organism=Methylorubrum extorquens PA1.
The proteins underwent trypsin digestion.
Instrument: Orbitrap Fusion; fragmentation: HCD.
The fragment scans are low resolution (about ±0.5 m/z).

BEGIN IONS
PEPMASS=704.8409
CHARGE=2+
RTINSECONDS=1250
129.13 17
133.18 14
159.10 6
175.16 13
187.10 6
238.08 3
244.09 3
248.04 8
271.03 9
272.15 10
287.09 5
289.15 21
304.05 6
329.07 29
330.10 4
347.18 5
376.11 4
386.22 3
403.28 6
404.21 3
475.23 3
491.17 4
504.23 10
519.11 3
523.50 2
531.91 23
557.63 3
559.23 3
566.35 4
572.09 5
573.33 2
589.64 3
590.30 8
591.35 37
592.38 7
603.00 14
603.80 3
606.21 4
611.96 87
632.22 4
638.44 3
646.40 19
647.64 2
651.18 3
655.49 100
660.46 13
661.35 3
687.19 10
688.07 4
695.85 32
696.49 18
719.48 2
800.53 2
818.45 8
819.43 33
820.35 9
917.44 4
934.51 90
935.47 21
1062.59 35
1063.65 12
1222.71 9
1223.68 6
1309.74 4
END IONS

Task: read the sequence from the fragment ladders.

Precursor record: m/z 704.8409 | charge 2+ | neutral mass 1407.667 Da.

y series, C-terminal end first, starting from the mass of water plus a proton (19.018):
y1 175.16: +156.14 = R
y2 304.05: +128.89 = E
y3 403.28: +99.23 = V
y4 504.23: +100.95 = T
y5 591.35: +87.12 = S
y7 819.43: +228.08 = maybe D + L/I, or E + V, or M + P, or N + N; order not shown
y8 934.51: +115.08 = D
y9 1062.59: +128.08 = K/Q
y10 1222.71: +160.12 = C(+57.02)
y11 1309.74: +87.03 = S
Last y ion to MH+: 98.93 = V

Start at 1.007 (a proton) and follow the b series from the N-terminus:
b(n) 187.10: +186.09 = maybe W, or A + D, or E + G, or S + V; order not shown
b(n) 347.18: +160.08 = C(+57.02)
b(n) 475.23: +128.05 = K/Q
b(n) 590.30: +115.07 = D
b(n) 818.45: +228.15 = maybe D + L/I, or E + V, or M + P, or N + N; order not shown

Putting the steps together: VSC(cam)(K/Q)D<228.15>STVER. This is not a full sequence.

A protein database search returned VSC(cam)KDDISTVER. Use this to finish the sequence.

DI weighs 228.111, for the gap of 228.15.
The whole peptide comes to 1407.666 Da, against 1407.667 measured.

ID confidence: 0.99
Ion assignments:
159.10,a2
175.16,y1
187.10,b2
287.09,y2-NH3
304.05,y2
329.07,b3-H2O
347.18,b3
386.22,y3-NH3
403.28,y3
475.23,b4
504.23,y4
531.91,y9++
590.30,b5
591.35,y5
592.38,y5 isotope
603.00,y10-H2O++
611.96,y10++
646.40,y11-H2O++
655.49,y11++
687.19,b6-H2O
688.07,b6-H2O isotope
695.85,p-H2O++
800.53,b7-H2O
818.45,b7
819.43,y7
820.35,y7 isotope
917.44,y8-NH3
934.51,y8
935.47,y8 isotope
1062.59,y9
1063.65,y9 isotope
1222.71,y10
1223.68,y10 isotope
1309.74,y11